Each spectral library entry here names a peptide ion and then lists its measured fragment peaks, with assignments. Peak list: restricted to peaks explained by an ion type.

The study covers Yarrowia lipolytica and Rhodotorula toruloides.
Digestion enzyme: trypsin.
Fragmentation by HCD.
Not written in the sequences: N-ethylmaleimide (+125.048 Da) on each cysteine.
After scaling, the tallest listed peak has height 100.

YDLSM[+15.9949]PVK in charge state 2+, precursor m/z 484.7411
129.102 | 3% <y1-18>
130.086 | 5% <y1-17>
136.075 | 100% <imm Y>
147.113 | 9% <y1>
169.134 | 3% <internal PV-28>
173.129 | 2% <internal LS-28>
197.129 | 3% <internal PV>
201.123 | 4% <internal LS>
229.155 | 7% <y2-17>
235.075 | 1% <internal SM[+15.9949]>
251.103 | 33% <a2>
279.097 | 39% <b2>
343.234 | 22% <y3>
345.696 | 3% <y6^2>
348.158 | 2% <internal LSM[+15.9949]>
392.180 | 2% <b3>
426.270 | 3% <y4-64>
463.186 | 2% <internal DLSM[+15.9949]>
476.231 | 2% <prec-17^2>
490.270 | 7% <y4>
513.304 | 9% <y5-64>
577.302 | 35% <y5>
626.387 | 28% <y6-64>
672.374 | 2% <y6-18>
690.386 | 65% <y6>
741.413 | 26% <y7-64>
787.399 | 4% <y7-18>
805.412 | 56% <y7>
Match confidence: 99%

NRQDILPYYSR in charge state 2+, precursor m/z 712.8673
136.075 | 8% <imm Y>
175.118 | 18% <y1>
245.123 | 8% <y2-17>
254.124 | 11% <b2-17>
271.149 | 10% <b2>
408.189 | 10% <y3-17>
497.209 | 14% <b4-17>
514.237 | 43% <b4>
627.320 | 16% <b5>
668.300 | 12% <y5-17>
685.329 | 31% <y5>
703.863 | 60% <prec-18^2>
704.354 | 100% <prec-17^2>
740.404 | 29% <b6>
798.414 | 22% <y6>
911.497 | 54% <y7>
1000.525 | 11% <b8>
1154.581 | 27% <y9>
1250.624 | 10% <b10>
Match confidence: 99%